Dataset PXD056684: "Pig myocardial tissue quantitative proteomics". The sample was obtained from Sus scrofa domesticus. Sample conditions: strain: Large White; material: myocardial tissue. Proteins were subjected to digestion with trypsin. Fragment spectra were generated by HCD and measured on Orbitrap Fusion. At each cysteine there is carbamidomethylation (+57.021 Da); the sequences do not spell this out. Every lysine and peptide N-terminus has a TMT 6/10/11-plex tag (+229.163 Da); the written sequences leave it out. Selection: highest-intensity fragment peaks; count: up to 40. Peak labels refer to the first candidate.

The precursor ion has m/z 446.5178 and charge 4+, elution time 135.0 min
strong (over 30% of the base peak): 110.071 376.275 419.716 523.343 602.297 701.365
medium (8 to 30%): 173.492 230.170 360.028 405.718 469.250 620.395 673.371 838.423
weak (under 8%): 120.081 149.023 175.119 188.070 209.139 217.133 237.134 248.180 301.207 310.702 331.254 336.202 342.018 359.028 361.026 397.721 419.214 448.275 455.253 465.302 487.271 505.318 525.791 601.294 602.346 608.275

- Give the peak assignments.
  419.716 b_6(2+)
701.365 b_5
110.071 imm(H)
602.297 b_4
376.275 y_1
523.343 y_2
469.250 b_7(2+)
230.170 tag ion
620.395 y_3
673.371 a_5
838.423 b_6
525.791 b_8(2+)
237.134 int(VH)
120.081 imm(F)
310.702 y_3(2+)
336.202 int(VHV)
209.139 int(VH-CO)
487.271 b_3
301.207 b_1

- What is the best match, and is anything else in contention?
  * AGEDVHVLIPFK, almost certain

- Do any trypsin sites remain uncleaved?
  There are none.

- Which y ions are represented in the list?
  y1, y2 and y3.